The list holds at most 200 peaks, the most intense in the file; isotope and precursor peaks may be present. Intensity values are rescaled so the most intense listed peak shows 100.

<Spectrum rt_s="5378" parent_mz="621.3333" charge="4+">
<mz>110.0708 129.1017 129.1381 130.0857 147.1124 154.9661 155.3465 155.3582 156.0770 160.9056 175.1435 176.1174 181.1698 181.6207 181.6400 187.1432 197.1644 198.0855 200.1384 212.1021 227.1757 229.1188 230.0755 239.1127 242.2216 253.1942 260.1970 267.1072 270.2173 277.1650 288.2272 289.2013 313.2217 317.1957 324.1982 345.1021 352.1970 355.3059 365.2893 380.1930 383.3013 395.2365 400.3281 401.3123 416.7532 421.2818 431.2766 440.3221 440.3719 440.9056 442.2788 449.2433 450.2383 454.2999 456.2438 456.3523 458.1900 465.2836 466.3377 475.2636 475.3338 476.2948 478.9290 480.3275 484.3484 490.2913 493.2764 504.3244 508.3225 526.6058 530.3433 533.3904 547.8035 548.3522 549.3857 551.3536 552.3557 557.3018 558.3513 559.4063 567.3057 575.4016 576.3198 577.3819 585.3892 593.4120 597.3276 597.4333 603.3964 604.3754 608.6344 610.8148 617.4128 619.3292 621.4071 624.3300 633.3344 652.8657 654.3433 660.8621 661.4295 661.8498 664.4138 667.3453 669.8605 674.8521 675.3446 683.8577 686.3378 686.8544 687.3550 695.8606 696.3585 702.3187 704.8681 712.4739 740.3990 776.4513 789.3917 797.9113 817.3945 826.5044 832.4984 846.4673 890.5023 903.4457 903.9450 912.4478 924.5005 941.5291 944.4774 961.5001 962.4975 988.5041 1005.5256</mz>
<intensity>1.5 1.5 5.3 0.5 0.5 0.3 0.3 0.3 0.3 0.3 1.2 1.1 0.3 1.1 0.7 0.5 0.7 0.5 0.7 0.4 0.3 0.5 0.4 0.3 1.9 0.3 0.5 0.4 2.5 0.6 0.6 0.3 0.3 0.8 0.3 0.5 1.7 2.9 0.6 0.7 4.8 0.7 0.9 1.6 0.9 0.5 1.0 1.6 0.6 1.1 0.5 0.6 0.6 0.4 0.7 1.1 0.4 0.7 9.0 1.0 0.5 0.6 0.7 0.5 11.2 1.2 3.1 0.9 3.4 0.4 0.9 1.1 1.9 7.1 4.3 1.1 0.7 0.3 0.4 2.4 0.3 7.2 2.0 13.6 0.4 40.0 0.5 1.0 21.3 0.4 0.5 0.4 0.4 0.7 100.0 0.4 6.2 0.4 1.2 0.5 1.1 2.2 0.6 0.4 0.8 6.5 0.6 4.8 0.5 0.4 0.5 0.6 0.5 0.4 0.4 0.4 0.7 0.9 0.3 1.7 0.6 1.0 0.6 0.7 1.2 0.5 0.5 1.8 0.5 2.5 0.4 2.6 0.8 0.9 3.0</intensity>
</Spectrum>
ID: AKIITHPNFNGNTLDNDIMLIK
Conf.: highly likely, 90%
Precursor error: -0.4 ppm
Intensity explained: 5%
Precursor neutral mass: 2481.304 Da
Termini: one end was not made by the enzyme
Residues whose order the peaks leave open: A1-K2, T5-H6, P7-G11, N16-D17
Explained peaks: 147.1124 = y1+ +K; 260.1970 = y2+ +I; 187.1432 = y3++ +L; 504.3244 = y4+ +M; 617.4128 = y5+ +I; 846.4673 = y7+ +ND; 961.5001 = y8+ +D; 686.3378 = y18+++; 200.1384 = b2+ +AK; 313.2217 = b3+ +I; 664.4138 = b6+ +ITH; 597.3276 = b11++; 654.3433 = b12++ +N; 704.8681 = b13++ +T; 129.1017 = y1-H2O+; 130.0857 = y1-NH3+; 944.4774 = y8-NH3+; 324.1982 = b6-NH3++; 695.8606 = b13-H2O++; 110.0708 = immonium H; 696.3585 = b13-H2O++ M+1; 962.4975 = y8+ M+1

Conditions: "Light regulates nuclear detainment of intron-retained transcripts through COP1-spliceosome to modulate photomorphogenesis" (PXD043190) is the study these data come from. The material is from Arabidopsis thaliana. The sample: genotype: DCS2 overexpression (YFP tag); treatment: immunoprecipitation bait DCS2 (YFP tag). Enzyme used for proteolysis: trypsin. Instrument used: Orbitrap Fusion. Fragmentation used: HCD.